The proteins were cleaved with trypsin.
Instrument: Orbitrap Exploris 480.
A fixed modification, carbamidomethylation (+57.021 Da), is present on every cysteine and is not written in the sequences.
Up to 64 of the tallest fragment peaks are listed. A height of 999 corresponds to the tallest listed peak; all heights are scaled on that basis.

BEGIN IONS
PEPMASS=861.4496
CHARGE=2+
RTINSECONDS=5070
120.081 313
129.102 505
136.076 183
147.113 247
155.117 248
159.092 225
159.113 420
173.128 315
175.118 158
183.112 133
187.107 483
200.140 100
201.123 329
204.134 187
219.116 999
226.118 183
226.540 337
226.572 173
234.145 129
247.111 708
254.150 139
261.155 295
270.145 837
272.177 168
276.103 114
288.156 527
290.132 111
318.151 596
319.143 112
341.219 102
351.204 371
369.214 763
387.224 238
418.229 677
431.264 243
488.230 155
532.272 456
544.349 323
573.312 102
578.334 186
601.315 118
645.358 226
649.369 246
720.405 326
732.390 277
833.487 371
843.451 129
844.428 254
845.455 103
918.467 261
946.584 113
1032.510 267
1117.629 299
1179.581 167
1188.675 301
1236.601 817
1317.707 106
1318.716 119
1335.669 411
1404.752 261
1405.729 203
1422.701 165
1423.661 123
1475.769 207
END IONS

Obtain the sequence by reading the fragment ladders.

The neutral mass of the precursor (m/z 861.4496, 2+) is 1720.885 Da.

For the y series, read from the C-terminus and start from water plus a proton (19.018):
y1 147.113: +128.095 = K
y2 204.134: +57.021 = G
y3 351.204: +147.070 = F
y5 578.334: +227.130 = tentatively A + R, or L/I + N, or Q + V, order unknown
y6 649.369: +71.035 = A
y7 720.405: +71.036 = A
y8 833.487: +113.082 = L/I
y9 946.584: +113.097 = L/I
y11 1117.629: +171.045 = tentatively G + N, order unknown
y12 1188.675: +71.046 = A
y13 1317.707: +129.032 = E
y14 1404.752: +87.045 = S
MH+ - last y ion: 317.14 = residues left unassigned

With a proton (1.007) as the starting point, the b ladder from the N-terminus reads:
b2 247.111: +246.104 = tentatively M(+15.99) + V, order unknown
b3 318.151: +71.040 = A

So far the sequence reads <246.104>ASEA<171.045>LLAA<227.130>FGK, with masses in place of the unread parts. Leu and Ile weigh the same, so both are written L.

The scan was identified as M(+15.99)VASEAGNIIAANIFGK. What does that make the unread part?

The gap of 246.104 is M(+15.99)V, calculated 246.104.
The gap of 171.045 is GN, calculated 171.064.
The gap of 227.130 is NI, calculated 227.127.
The whole peptide comes to 1720.882 Da, against 1720.885 measured.

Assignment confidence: firm, 99%
Interpreted peaks: 147.113 is y1; 204.134 is y2; 351.204 is y3; 578.334 is y5; 649.369 is y6; 720.405 is y7; 833.487 is y8; 946.584 is y9; 1117.629 is y11; 1188.675 is y12; 1317.707 is y13; 1404.752 is y14; 1475.769 is y15; 247.111 is b2; 318.151 is b3; 129.102 is y1-H2O; 187.107 is y2-NH3; 183.112 is b2-CH4SO; 254.150 is b3-CH4SO; 219.116 is a2; 341.219 is internal NII; 120.081 is Imm-F; 1318.716 is y13 isotope